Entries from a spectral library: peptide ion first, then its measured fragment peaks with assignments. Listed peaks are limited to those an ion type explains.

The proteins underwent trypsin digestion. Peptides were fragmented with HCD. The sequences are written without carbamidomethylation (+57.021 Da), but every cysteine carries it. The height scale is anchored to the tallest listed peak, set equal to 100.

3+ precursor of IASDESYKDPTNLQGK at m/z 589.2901
129.102 100 y(1)-H2O
130.087 15 y(1)-NH3
136.076 62 Y immonium
147.112 26 y(1)
157.133 87 a(2)
185.128 59 b(2)
186.124 7 y(2)-H2O
204.134 34 y(2)
244.165 23 a(3)
280.165 7 y(5)++
315.165 7 y(3)-NH3
332.192 9 y(3)
428.248 34 y(4)-NH3
494.225 8 int. SYKD
690.341 19 y(12)++
757.417 68 y(7)
791.374 88 y(14)++
817.883 7 y(15)-H2O++
826.890 74 y(15)++
872.444 31 y(8)
1000.538 20 y(9)
Est. probability: 99%

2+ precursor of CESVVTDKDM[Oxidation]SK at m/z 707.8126
129.102 39 y(1)-H2O
130.086 8 y(1)-NH3
133.043 32 a(1)
147.113 21 y(1)
159.112 8 int. SV-CO
187.108 5 int. SV
201.122 3 int. VT
234.143 11 y(2)
262.086 62 a(2)
272.068 9 b(2)-H2O
286.174 2 int. SVV
290.080 96 b(2)
317.181 4 y(3)-CH4SO
359.102 68 b(3)-H2O
377.112 84 b(3)
381.180 20 y(3)
415.217 4 int. ESVV
448.183 11 a(4)
458.170 66 b(4)-H2O
470.223 4 y(8)++
476.180 25 b(4)
496.204 16 y(4)
531.274 4 y(10)-CH4SO++
547.252 4 a(5)
554.766 3 y(10)-NH3++
560.299 12 y(5)-CH4SO
563.276 32 y(10)++
575.249 4 b(5)
624.302 32 y(5)
627.795 4 y(11)++
658.291 9 b(6)-H2O
675.331 16 y(6)-CH4SO
675.814 77 p-CH4SO++
698.802 31 p-H2O++
739.330 26 y(6)
776.378 36 y(7)-CH4SO
822.362 12 y(7)-H2O
823.355 3 y(7)-NH3
840.377 99 y(7)
875.449 46 y(8)-CH4SO
921.429 11 y(8)-H2O
939.446 100 y(8)
1034.438 13 b(9)
1038.513 27 y(9)
1061.549 46 y(10)-CH4SO
1125.545 59 y(10)
Est. probability: 99%